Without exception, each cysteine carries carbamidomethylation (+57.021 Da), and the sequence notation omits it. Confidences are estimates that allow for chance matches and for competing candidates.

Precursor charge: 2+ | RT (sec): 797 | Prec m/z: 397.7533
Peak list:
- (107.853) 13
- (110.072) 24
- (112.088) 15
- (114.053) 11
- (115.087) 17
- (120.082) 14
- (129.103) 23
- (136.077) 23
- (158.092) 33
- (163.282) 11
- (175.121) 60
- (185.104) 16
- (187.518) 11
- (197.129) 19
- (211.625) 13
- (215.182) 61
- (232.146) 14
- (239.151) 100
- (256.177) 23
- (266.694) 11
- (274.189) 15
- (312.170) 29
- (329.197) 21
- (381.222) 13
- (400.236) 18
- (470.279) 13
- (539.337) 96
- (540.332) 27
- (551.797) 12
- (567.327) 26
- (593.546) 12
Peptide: VRPLPGR
Posterior probability: 75%
Next best: nothing close
What each peak is: {"112.088": "immonium R-NH3", "158.092": "y1-NH3", "175.121": "y1", "239.151": "b2-NH3", "256.177": "b2", "312.170": "y3-NH3", "329.197": "y3", "539.337": "y5"}

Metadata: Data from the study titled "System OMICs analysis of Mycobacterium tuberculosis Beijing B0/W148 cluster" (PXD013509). The sample is from Mycobacterium tuberculosis. Sample conditions: material: cells; medium: Middlebrook 7H9 with OADC; extract: whole-cell lysate, in-gel trypsin digest. Cleaved with trypsin. Instrument = Q Exactive.